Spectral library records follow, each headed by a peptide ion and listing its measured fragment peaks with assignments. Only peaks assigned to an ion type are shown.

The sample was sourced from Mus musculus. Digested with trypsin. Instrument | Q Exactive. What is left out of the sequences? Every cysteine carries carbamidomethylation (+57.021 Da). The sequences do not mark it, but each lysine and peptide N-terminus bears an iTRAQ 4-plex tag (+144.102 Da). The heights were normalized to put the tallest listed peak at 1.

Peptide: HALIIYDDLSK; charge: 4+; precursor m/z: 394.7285
110.0710:0.038 = immonium H
136.0760:1.000 = immonium Y
145.1080:0.071 = whole tag
173.1290:0.018 = int LS-CO
183.1130:0.017 = int LS-H2O
189.6270:0.013 = y2++
201.1240:0.040 = int LS
233.6480:0.015 = b3++
249.1600:0.059 = int IY-CO
251.1030:0.105 = int YD-CO
277.1550:0.016 = int IY
279.0980:0.127 = int YD
282.1680:0.065 = b1
291.2150:0.309 = y1
353.2050:0.233 = b2
360.2360:0.035 = y2-H2O
378.2470:0.715 = y2
392.1820:0.014 = int IYD
438.2950:0.103 = a3
466.2890:0.628 = b3
473.3200:0.021 = y3-H2O
491.3320:0.030 = y3
551.3790:0.080 = a4
579.3740:0.391 = b4
692.4580:0.062 = b5
703.3750:0.014 = y5-H2O
Certainty: 0.99

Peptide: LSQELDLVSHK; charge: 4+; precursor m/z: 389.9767
102.0550:0.024 = immonium E
110.0710:0.067 = immonium H
145.1080:0.154 = whole tag
201.1230:0.136 = int LD-CO
214.6410:0.058 = y2++
215.1400:0.016 = y2++ M+1
225.0980:0.020 = int SH
229.1180:0.059 = int LD
230.1980:0.027 = a1
258.1560:0.061 = y3++
258.1930:0.045 = b1
291.2140:1.000 = y1
307.6910:0.027 = y4++
327.2150:0.015 = b2-H2O
345.2250:0.029 = b2
421.7460:0.011 = y6++
428.2740:0.066 = y2
445.2880:0.014 = a3
455.2740:0.019 = b3-H2O
473.2840:0.050 = b3
515.3060:0.106 = y3
574.3300:0.011 = a4
585.3000:0.019 = b4-NH3
602.3270:0.042 = b4
614.3750:0.028 = y4
Certainty: 0.99

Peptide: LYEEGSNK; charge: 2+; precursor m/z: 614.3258
136.0760:0.063 = immonium Y
145.1080:0.305 = whole tag
230.1980:0.083 = a1
258.1930:0.104 = b1
291.2150:1.000 = y1
388.2320:0.028 = y2-NH3
405.2580:0.083 = y2
421.2570:0.024 = b2
492.2900:0.066 = y3
522.3060:0.024 = a3
549.3120:0.170 = y4
550.2990:0.084 = b3
660.3430:0.044 = y5-H2O
678.3540:0.124 = y5
679.3460:0.054 = b4
736.3700:0.022 = b5
789.3850:0.045 = y6-H2O
807.3980:0.104 = y6
952.4480:0.024 = y7-H2O
970.4610:0.179 = y7
Certainty: 0.99

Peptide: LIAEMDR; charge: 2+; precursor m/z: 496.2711
104.0530:0.054 = immonium M
112.0870:0.048 = immonium R-NH3
145.1080:0.601 = whole tag
158.0920:0.157 = y1-NH3
175.1190:1.000 = y1
230.1980:0.104 = a1
258.1930:0.174 = b1
273.1190:0.077 = y2-NH3
371.2770:0.076 = b2
404.1600:0.060 = y3-NH3
421.1860:0.115 = y3
442.3130:0.071 = b3
550.2290:0.056 = y4
571.3570:0.078 = b4
621.2660:0.253 = y5
734.3490:0.427 = y6
Certainty: 0.99

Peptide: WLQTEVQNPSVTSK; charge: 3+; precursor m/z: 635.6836
101.0710:0.109 = immonium Q
102.0550:0.106 = immonium E
145.1080:0.332 = whole tag
157.0970:0.096 = int PS-CO
167.0820:0.142 = int PS-H2O
185.0920:0.158 = int PS
212.1030:0.071 = int NP
228.1340:0.093 = int VQ
243.1090:0.093 = int QN
291.2150:0.561 = y1
331.1890:0.266 = b1
378.2470:0.553 = y2
381.7280:0.139 = y6++
444.2720:0.275 = b2
479.2950:1.000 = y3
544.3360:0.114 = a3
572.3320:0.510 = b3
578.3640:0.419 = y4
647.3840:0.080 = y5-H2O
655.3690:0.368 = b4-H2O
665.3960:0.414 = y5
673.3800:0.225 = b4
744.4420:0.091 = y6-H2O
762.4490:0.787 = y6
774.4280:0.088 = a5
784.4120:0.268 = b5-H2O
802.4230:0.975 = b5
876.4910:0.131 = y7
901.4910:0.336 = b6
1029.5470:0.119 = b7
1143.5920:0.071 = b8
Certainty: 0.99

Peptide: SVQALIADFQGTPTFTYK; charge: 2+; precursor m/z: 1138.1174
120.0800:0.054 = immonium F
145.1090:0.085 = whole tag
181.0970:0.038 = int TP-H2O
199.1070:0.023 = int TP
204.1460:0.029 = a1
232.1410:0.222 = b1
276.1330:0.038 = int FQ
291.2140:0.296 = y1
299.1700:0.036 = int VQA
300.1550:0.021 = int IAD
303.2140:0.076 = a2
331.2090:0.218 = b2
431.2730:0.119 = a3
441.2570:0.033 = b3-H2O
447.2230:0.046 = int IADF
454.2770:0.282 = y2
459.2680:0.694 = b3
502.3090:0.104 = a4
512.2930:0.026 = b4-H2O
513.2800:0.042 = b4-NH3
530.3050:1.000 = b4
537.3150:0.030 = y3-H2O
555.3260:0.205 = y3
615.3940:0.059 = a5
625.3810:0.021 = b5-H2O
643.3890:0.475 = b5
702.3930:0.090 = y4
756.4730:0.085 = b6
803.4430:0.028 = y5
827.5060:0.025 = b7
882.4850:0.058 = y6-H2O
900.4940:0.341 = y6
942.5370:0.060 = b8
1001.5460:0.025 = y7
1058.5590:0.051 = y8
Certainty: 0.99